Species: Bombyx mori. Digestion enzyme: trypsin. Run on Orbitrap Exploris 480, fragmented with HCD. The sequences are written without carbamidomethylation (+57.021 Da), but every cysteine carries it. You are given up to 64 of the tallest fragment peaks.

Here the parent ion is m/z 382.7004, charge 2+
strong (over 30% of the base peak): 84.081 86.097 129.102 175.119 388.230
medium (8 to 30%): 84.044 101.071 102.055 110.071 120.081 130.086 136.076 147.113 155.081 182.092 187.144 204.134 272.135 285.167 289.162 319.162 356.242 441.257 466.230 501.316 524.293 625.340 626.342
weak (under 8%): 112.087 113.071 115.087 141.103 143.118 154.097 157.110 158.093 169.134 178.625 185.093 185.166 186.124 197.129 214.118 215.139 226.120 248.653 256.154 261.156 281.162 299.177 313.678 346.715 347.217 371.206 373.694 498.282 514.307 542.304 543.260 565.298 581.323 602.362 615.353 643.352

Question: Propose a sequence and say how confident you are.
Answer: QAVFDGK, probability 99%

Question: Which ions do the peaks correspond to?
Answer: {"84.04": "imm. Q-NH3", "84.08": "imm. K-NH3", "101.07": "a(1)", "120.08": "imm. F", "129.10": "y(1)-H2O", "130.09": "y(1)-NH3", "147.11": "y(1)", "182.09": "b(2)-H2O", "186.12": "y(2)-H2O", "204.13": "y(2)", "281.16": "b(3)-H2O", "319.16": "y(3)", "373.69": "parent-H2O++", "466.23": "y(4)", "543.26": "b(5)-H2O", "565.30": "y(5)"}
Probably mixed in: RQVGTTLVNR, 3+, precursor 381.89. Ions: y(1) 175.12, b(2) 285.17, y(2) 289.16, y(3) 388.23, b(4) 441.26, y(4) 501.32, b(5) 542.30, y(5) 602.36, b(6) 643.35